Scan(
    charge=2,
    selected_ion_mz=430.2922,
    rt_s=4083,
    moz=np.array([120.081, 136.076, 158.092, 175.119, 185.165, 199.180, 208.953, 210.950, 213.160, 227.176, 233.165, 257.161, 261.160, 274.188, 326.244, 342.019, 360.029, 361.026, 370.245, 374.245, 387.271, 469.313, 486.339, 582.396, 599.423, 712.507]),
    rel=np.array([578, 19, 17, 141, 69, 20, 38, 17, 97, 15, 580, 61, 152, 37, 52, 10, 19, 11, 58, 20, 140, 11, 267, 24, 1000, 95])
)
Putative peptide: FILVLVR - 99%
PTMs: none
Theoretical neutral mass: 858.5691 Da
Mass error: +0.9 ppm
Cleavages seen: 6 of 6
Organism: Dehalobacter restrictus
Explained peaks: 120.081 is F immonium | 158.092 is y(1)-NH3 | 175.119 is y(1) | 185.165 is int. LV-CO | 199.180 is int. IL-CO | 213.160 is int. LV | 227.176 is int. IL | 233.165 is a(2) | 257.161 is y(2)-NH3 | 261.160 is b(2) | 274.188 is y(2) | 326.244 is int. ILV | 370.245 is y(3)-NH3 | 374.245 is b(3) | 387.271 is y(3) | 469.313 is y(4)-NH3 | 486.339 is y(4) | 582.396 is y(5)-NH3 | 599.423 is y(5) | 712.507 is y(6)

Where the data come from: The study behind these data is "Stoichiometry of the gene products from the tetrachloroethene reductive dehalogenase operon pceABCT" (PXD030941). Derived from Dehalobacter restrictus. Protease used: trypsin. Data were collected with HCD fragmentation on Orbitrap Exploris 480.